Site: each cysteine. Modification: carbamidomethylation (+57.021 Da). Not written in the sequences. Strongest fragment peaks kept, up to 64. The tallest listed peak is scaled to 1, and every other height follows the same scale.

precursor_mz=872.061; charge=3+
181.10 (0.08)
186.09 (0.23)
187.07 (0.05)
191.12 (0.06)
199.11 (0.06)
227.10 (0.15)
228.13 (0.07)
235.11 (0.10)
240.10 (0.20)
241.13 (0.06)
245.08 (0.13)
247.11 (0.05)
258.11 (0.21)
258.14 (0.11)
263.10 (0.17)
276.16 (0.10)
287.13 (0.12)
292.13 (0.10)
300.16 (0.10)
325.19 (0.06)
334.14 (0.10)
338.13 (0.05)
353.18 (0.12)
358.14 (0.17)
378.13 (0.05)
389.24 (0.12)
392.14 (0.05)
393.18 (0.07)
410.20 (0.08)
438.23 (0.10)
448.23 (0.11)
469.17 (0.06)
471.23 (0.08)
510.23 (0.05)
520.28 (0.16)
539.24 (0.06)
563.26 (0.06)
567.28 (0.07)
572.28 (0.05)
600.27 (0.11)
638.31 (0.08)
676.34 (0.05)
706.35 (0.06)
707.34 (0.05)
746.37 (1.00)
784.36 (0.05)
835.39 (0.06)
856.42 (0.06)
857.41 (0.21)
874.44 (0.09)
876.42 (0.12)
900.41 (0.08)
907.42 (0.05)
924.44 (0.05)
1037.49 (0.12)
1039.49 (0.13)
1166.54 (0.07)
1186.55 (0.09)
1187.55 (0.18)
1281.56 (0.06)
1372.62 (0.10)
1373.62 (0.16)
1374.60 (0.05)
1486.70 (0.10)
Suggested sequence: ANTPSGPVEAFDFDEYQPEMLEK (prob. 0.99)
PTMs: none; Chemical formula: C116H168N26O41S; Monoisotopic mass: 2613.1581 Da; Explained intensity: 64%; Bonds covered: 12 of 22; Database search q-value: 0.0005; Protein's organism: Homo sapiens; Neutral mass: 2613.161 Da; Termini: one end was not made by the enzyme; Residues whose order the peaks leave open: A1-N2, P4-A10, F11-D12, P18-E19, E22-K23
Peak identities: 276.16 is y2, 389.24 is y3, 520.28 is y4, 746.37 is y6, 874.44 is y7, 1037.49 is y8, 1166.54 is y9, 1281.56 is y10, 186.09 is b2, 287.13 is b3, 924.44 is b10, 1186.55 is b12, 258.14 is y2-H2O, 856.42 is y7-H2O, 857.41 is y7-NH3, 510.23 is b6-H2O, 706.35 is b8-H2O, 707.34 is b8-NH3, 835.39 is b9-H2O, 907.42 is b10-NH3, 181.10 is internal TP-H2O, 199.11 is internal TP, 227.10 is internal PE, 235.11 is internal FD-CO, 245.08 is internal DE, 263.10 is internal FD, 292.13 is internal YQ, 300.16 is internal VEA, 334.14 is internal AFD, 358.14 is internal PEM, 378.13 is internal DFD, 392.14 is internal FDE, 438.23 is internal PSGPV, 471.23 is internal PEML, 567.28 is internal PSGPVE, 600.27 is internal PEMLE

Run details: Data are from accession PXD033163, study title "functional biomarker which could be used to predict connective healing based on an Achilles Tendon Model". Species sampled: Homo sapiens. Sample conditions: material: Achilles tendon biopsy; clinical group: acute Achilles tendon rupture; method: C18 nanoLC, Q Exactive HF, data-dependent HCD. Digestion protease: trypsin. Which fragmentation method? HCD.